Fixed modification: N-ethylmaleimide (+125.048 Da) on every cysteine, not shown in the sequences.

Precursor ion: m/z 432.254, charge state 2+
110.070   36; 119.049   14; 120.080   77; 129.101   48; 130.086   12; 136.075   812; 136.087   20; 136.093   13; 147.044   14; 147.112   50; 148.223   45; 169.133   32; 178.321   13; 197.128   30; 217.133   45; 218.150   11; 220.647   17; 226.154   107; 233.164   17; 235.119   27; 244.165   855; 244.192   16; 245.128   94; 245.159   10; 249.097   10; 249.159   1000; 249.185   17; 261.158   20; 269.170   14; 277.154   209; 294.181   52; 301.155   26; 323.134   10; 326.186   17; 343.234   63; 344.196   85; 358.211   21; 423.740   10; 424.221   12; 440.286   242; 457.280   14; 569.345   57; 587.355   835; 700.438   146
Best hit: YIFPVPK (99%)
Chemical formula: C45H66N8O9; Cleavages seen: 6 of 6; Order taken from the database: none
Marked peaks:
- 120.080: immonium F
- 129.101: y1-H2O
- 130.086: y1-NH3
- 136.075: immonium Y
- 147.112: y1
- 169.133: int. PV-CO
- 197.128: int. PV
- 217.133: int. FP-CO
- 220.647: y4 2+
- 226.154: y2-H2O
- 233.164: int. IF-CO
- 244.165: y2
- 245.128: int. FP
- 249.159: a2
- 261.158: int. IF
- 277.154: b2
- 294.181: y5 2+
- 343.234: y3
- 344.196: int. FPV
- 358.211: int. IFP
- 423.740: precursor-NH3 2+
- 424.221: b3
- 440.286: y4
- 457.280: int. IFPV
- 587.355: y5
- 700.438: y6

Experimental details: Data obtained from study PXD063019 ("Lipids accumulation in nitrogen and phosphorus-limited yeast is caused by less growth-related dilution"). Species in the dataset: Yarrowia lipolytica and Rhodotorula toruloides. Recorded for this sample: strain: IFO0880; material: cells; method: label-free data-dependent acquisition, Orbitrap Fusion Lumos. Digestion protease: trypsin. The experiment used HCD for fragmentation.